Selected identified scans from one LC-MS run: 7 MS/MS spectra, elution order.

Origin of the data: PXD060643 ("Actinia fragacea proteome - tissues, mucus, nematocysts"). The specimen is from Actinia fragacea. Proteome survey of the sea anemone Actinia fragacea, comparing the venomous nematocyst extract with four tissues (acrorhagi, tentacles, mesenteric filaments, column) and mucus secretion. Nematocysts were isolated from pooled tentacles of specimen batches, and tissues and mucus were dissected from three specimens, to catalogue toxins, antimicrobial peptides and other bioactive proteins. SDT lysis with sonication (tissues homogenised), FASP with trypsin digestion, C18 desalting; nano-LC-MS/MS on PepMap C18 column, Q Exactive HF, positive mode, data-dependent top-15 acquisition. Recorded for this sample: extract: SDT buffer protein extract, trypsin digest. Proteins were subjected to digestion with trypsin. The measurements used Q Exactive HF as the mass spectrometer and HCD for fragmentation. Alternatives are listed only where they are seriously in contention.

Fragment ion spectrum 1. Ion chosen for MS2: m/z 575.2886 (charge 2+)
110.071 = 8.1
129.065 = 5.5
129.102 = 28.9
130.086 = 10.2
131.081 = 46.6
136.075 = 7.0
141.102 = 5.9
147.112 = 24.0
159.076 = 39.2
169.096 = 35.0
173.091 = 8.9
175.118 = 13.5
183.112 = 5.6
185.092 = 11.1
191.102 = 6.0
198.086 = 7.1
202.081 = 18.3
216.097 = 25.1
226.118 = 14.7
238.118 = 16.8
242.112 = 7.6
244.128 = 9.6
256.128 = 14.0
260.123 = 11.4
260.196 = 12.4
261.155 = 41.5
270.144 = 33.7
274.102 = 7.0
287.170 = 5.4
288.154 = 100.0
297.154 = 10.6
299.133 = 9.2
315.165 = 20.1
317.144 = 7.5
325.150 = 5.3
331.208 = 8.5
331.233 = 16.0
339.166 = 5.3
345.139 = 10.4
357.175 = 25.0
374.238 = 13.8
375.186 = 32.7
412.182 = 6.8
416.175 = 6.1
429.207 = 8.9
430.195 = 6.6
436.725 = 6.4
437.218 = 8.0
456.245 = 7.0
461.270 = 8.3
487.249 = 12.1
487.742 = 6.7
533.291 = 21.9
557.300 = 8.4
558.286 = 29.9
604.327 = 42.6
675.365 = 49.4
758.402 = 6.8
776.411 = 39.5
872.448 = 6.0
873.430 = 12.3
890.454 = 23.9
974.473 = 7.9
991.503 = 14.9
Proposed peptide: SATNTAASDALK
Confidence in the match: almost certain
Not ruled out: -
PTMs: none
Share of listed intensity explained: 47%
Backbone bonds with an ion: 9 of 11
Protein match: Talin-2-like (LOC116304195, A0A6P8IU60)
Residues whose order the peaks leave open: S1-A2, S8-D9
Peak assignments:
ion	m/z
y1-H2O	129.102
y1-NH3	130.086
a2	131.081
y1	147.112
b2	159.076
int(TAA-H2O)	226.118
b3-H2O	242.112
int(TAA)	244.128
b3	260.123
y2	260.196
int(ASD)	274.102
int(TNT-H2O)	299.133
int(TNT)	317.144
y3	331.233
int(AASD)	345.139
y9-H2O^2+	436.725
y9-NH3^2+	437.218
y10-H2O^2+	487.249
y10-NH3^2+	487.742
y5	533.291
y6	604.327
y7	675.365
y8-H2O	758.402
y8	776.411
y9-H2O	872.448
y9-NH3	873.430
y9	890.454
y10-NH3	974.473
y10	991.503

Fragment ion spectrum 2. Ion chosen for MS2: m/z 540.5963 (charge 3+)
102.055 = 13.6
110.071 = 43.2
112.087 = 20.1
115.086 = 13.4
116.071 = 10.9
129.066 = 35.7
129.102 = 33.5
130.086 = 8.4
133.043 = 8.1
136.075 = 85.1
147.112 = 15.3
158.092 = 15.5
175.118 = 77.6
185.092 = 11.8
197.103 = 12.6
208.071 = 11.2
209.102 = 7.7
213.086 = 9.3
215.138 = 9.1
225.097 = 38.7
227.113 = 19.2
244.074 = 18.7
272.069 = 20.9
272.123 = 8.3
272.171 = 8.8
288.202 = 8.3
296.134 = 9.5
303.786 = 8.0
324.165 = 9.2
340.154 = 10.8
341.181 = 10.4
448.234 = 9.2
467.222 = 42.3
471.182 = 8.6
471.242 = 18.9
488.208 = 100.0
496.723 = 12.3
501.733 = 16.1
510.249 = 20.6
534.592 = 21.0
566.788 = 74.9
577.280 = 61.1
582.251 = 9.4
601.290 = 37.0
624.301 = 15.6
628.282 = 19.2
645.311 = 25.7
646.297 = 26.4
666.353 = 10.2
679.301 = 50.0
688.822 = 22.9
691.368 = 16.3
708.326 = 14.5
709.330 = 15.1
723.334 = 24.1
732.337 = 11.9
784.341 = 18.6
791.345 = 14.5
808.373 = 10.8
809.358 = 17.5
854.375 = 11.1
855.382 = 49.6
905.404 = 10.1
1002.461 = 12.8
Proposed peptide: SREDIPSRPDYER
Confidence in the match: almost certain
Not ruled out: -
PTMs: none
Share of listed intensity explained: 56%
Backbone bonds with an ion: 8 of 12
Protein match: Prolactin-releasing peptide receptor-like (LOC116299813, A0A6P8IDL1)
Residues whose order the peaks leave open: S1-R2, P6-R8, Y11-E12
Peak assignments:
ion	m/z
imm(E)	102.055
imm(R-NH3)	112.087
imm(Y)	136.075
y1-NH3	158.092
y1	175.118
int(PS)	185.092
int(PD)	213.086
b2-NH3	227.113
y5^2+	340.154
y3	467.222
b4-NH3	471.182
b8^2+	471.242
b4	488.208
y8-NH3^2+	501.733
y8^2+	510.249
p-H2O^3+	534.592
y9^2+	566.788
b10^2+	577.280
y4	582.251
b5	601.290
y10^2+	624.301
y5	679.301
y11^2+	688.822
b12^2+	723.334
y7-NH3	905.404
y8-NH3	1002.461

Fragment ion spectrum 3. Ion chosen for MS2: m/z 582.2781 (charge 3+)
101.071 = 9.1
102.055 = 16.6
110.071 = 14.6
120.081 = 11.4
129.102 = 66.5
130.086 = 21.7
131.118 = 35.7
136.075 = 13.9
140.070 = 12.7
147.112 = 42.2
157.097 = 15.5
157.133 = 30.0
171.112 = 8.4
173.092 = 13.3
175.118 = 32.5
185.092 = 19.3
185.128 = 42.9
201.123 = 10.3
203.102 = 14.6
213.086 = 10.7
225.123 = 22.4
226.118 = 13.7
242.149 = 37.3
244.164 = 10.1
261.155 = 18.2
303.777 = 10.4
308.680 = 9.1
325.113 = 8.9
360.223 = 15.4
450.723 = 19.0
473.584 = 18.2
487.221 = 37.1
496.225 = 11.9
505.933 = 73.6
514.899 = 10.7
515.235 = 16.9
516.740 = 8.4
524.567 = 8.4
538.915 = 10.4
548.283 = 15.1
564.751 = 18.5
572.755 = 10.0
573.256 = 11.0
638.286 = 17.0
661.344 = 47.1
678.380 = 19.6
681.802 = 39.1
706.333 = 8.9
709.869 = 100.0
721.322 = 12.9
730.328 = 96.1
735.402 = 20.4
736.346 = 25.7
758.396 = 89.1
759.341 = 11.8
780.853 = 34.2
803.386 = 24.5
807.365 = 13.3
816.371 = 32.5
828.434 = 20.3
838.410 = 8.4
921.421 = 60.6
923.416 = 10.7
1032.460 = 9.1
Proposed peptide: IATPSFHASEEDRER
Confidence in the match: almost certain
Not ruled out: -
PTMs: none
Share of listed intensity explained: 30%
Backbone bonds with an ion: 8 of 14
Protein match: Trichohyalin-like isoform X1 (LOC116302387, A0A6P8IMB6)
Residues whose order the peaks leave open: A8-E14
Peak assignments:
ion	m/z
imm(E)	102.055
imm(H)	110.071
imm(F)	120.081
a2	157.133
y1	175.118
b2	185.128
y8-H2O^2+	487.221
y8^2+	496.225
y9^2+	564.751
y10^2+	638.286
y11^2+	681.802
y12-H2O^2+	721.322
y12^2+	730.328
y13^2+	780.853
y14-H2O^2+	807.365
y14^2+	816.371

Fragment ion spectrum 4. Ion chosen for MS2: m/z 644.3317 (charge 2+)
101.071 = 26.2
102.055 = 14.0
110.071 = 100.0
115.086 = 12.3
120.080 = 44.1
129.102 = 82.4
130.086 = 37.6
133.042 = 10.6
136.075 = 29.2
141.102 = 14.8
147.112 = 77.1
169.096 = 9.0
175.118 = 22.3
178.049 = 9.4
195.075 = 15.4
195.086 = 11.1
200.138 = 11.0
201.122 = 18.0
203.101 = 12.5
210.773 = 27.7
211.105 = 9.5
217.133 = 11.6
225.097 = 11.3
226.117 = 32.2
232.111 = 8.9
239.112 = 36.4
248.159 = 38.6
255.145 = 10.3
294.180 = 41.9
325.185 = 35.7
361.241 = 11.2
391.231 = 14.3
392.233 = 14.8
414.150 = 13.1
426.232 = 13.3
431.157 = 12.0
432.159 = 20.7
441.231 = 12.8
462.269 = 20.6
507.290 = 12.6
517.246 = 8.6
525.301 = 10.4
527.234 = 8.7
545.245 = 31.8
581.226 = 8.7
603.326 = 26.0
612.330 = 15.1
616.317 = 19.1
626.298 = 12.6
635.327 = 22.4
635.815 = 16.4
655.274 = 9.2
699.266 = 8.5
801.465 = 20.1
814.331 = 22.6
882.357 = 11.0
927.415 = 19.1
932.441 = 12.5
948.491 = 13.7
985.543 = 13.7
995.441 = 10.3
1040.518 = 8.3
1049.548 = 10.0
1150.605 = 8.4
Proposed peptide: HTTM(+15.99)PTEIITK
Confidence in the match: almost certain
Not ruled out: -
PTMs: oxidation on M4
Share of listed intensity explained: 45%
Backbone bonds with an ion: 8 of 10
Protein match: Band 4.1-like protein 1 (LOC116288924, A0A6P8HGD4)
Residues whose order the peaks leave open: P5-E7
Peak assignments:
ion	m/z
imm(E)	102.055
imm(H)	110.071
y1-H2O	129.102
y1-NH3	130.086
y1	147.112
b2	239.112
y2	248.159
y3	361.241
y7-H2O^2+	392.233
int(PTEI)	441.231
p-CH4SO^2+	612.330
p-H2O^2+	635.327
p-NH3^2+	635.815
y7	801.465
b7	814.331
b8	927.415
y8	948.491
y9-CH4SO	985.543
b9	1040.518
y9	1049.548
y10	1150.605

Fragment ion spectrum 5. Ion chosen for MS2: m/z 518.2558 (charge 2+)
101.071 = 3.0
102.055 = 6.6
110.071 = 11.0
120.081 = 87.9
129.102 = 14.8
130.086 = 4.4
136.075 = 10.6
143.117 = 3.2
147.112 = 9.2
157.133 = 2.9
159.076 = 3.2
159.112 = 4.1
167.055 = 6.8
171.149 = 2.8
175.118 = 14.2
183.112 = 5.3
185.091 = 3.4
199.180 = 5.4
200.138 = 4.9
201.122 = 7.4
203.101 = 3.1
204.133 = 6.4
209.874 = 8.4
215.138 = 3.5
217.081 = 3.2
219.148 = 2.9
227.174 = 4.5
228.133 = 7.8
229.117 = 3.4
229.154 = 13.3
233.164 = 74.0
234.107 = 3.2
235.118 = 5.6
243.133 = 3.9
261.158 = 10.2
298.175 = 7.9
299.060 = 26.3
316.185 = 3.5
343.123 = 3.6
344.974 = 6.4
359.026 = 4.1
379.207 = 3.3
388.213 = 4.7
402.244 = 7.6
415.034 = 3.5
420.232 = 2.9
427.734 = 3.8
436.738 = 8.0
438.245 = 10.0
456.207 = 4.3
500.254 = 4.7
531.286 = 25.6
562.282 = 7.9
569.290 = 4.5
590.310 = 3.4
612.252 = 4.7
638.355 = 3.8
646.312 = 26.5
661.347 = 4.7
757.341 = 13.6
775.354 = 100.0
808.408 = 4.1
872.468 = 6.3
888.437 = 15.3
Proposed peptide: FIEDENIR
Confidence in the match: almost certain
Not ruled out: -
PTMs: none
Share of listed intensity explained: 58%
Backbone bonds with an ion: 6 of 7
Protein match: Filamin-A-like (LOC116305872, A0A6P8IWE9)
Residues whose order the peaks leave open: N6-I7
Peak assignments:
ion	m/z
imm(E)	102.055
imm(F)	120.081
y1	175.118
int(NI-CO)	200.138
int(IE-CO)	215.138
int(NI)	228.133
a2	233.164
int(IE)	243.133
b2	261.158
y3	402.244
y4	531.286
y5	646.312
y6-H2O	757.341
y6	775.354
y7	888.437

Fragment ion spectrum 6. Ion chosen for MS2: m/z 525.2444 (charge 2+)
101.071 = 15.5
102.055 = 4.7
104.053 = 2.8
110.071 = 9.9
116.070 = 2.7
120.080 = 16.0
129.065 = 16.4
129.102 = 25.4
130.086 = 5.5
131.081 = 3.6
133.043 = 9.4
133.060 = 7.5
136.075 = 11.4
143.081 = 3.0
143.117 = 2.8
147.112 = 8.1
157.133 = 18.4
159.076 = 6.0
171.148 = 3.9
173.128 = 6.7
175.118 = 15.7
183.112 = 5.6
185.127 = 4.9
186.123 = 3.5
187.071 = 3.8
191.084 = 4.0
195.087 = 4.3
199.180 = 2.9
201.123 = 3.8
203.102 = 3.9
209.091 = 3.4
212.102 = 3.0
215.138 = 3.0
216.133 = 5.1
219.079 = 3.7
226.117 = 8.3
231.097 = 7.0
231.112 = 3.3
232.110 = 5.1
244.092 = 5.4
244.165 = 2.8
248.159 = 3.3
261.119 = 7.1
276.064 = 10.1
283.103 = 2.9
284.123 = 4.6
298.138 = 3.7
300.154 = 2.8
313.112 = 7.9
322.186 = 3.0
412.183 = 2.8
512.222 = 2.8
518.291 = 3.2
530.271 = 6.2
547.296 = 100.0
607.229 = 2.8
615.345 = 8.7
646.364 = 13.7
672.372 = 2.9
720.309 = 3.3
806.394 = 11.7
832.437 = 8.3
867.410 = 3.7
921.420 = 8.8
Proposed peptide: GADC(+57.02)VPQFR
Confidence in the match: almost certain
Not ruled out: -
PTMs: carbamidomethylation on C4
Share of listed intensity explained: 49%
Backbone bonds with an ion: 6 of 8
Protein match: Mitochondrial intermembrane space import and assembly protein 40-A-like (LOC116305941, A0A6P8J0Z3)
Residues whose order the peaks leave open: G1-A2, P6-Q7
Peak assignments:
ion	m/z
a2	101.071
imm(F)	120.080
b2	129.065
imm(C(cam))	133.043
int(AD-CO)	159.076
y1	175.118
int(AD)	187.071
int(PQ)	226.117
b3	244.092
int(DC(+57.02))	276.064
y2	322.186
y4-NH3	530.271
y4	547.296
y5	646.364
y6	806.394
y7	921.420

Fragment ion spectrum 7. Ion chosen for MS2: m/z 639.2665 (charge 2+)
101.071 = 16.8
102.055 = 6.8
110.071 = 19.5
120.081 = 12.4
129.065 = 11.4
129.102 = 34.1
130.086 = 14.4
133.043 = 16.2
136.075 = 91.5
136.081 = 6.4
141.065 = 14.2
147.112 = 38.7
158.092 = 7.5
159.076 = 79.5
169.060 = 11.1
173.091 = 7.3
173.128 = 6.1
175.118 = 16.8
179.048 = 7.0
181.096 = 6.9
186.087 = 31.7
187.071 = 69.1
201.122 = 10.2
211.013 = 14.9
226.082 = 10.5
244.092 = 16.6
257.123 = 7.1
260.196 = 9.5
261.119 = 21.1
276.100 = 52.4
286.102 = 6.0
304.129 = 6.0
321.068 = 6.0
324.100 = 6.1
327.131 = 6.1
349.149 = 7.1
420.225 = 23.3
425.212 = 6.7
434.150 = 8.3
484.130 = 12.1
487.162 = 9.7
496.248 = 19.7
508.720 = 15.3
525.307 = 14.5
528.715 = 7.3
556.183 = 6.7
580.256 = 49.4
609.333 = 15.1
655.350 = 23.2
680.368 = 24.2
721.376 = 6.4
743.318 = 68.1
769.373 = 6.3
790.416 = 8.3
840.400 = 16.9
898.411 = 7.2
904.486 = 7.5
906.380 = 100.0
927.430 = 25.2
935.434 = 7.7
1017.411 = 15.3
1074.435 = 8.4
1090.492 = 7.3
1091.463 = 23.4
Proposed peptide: DAGQYYC(+57.02)C(+57.02)IK
Confidence in the match: almost certain
Not ruled out: -
PTMs: carbamidomethylation on C7 and carbamidomethylation on C8
Share of listed intensity explained: 65%
Backbone bonds with an ion: 8 of 9
Residues whose order the peaks leave open: D1-A2
Peak assignments:
ion	m/z
imm(Q)	101.071
int(AG)	129.065
y1-H2O	129.102
y1-NH3	130.086
imm(C(cam))	133.043
imm(Y)	136.075
y1	147.112
int(GQ-CO)	158.092
a2	159.076
b2-H2O	169.060
int(GQ)	186.087
b2	187.071
b3-H2O	226.082
b3	244.092
int(AGQ)	257.123
y2	260.196
int(C(+57.02)C(+57.02))	321.068
int(YC(+57.02))	324.100
int(YY)	327.131
int(GQY)	349.149
y3	420.225
int(C(+57.02)C(+57.02)I)	434.150
int(YC(+57.02)C(+57.02))	484.130
int(YYC(+57.02))	487.162
y4	580.256
y5	743.318
y6	906.380
y7-NH3	1017.411
y8-NH3	1074.435
y8	1091.463